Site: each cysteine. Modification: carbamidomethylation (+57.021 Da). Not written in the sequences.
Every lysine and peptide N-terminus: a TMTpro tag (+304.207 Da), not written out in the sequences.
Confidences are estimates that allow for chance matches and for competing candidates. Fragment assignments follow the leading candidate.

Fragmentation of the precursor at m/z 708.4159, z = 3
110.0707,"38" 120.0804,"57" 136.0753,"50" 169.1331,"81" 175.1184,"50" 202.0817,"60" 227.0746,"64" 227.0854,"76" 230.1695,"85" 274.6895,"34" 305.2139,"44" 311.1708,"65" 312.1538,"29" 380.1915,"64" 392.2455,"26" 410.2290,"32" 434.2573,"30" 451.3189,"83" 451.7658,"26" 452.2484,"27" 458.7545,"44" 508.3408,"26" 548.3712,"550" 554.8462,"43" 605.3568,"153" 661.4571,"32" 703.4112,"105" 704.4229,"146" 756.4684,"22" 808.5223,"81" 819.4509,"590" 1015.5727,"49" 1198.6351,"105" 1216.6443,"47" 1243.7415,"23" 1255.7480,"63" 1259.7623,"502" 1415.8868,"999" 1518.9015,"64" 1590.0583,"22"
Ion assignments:
* 451.3189 = y1 +K
* 548.3712 = y2 +P
* 274.6895 = y2^2+
* 661.4571 = y3 +L
* 808.5223 = y4 +F
* 392.2455 = b1 +S
* 605.3568 = b4 +GGV
* 704.4229 = b5 +V
* 819.4509 = b6 +D
* 1015.5727 = b8 +PV
* 1216.6443 = b10 +NS
* 1198.6351 = b10-H2O
* 202.0817 = internal-NS
* 311.1708 = internal-PVN
* 312.1538 = internal-VDP
* 120.0804 = F immonium
* 305.2139 = tag ion
Call: SGGVVDPVNSVFLPK
Confidence: almost certain, 99%
Other candidates: nothing close
PTMs: only the fixed ones | Elemental formula: C85[13C]14H161N19[15N]4O27 | Error: -1.2 ppm | Matched intensity: 46% | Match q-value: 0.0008 | Protein: Desmoplakin (Dsp, F1LMV6) | Location: 2138-2152 | Protein's organism: Rattus norvegicus

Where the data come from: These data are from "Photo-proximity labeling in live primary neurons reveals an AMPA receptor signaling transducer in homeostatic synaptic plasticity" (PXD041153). Sample: Rattus norvegicus. Photo-proximity labeling with antibody-conjugated flavin photocatalysts was used in live primary rat neurons to biotinylate and recover proteins near the GluA1 subunit of AMPA receptors. Enriched proteins were quantified by TMT multiplexed proteomics to find interactors, leading to a calcium sensor involved in homeostatic plasticity. The sample: material: primary neurons. Enzyme: trypsin. Analysis was carried out on Orbitrap Exploris 480. Fragment m/z values are singly charged equivalents where a charge could be assigned, and as recorded otherwise.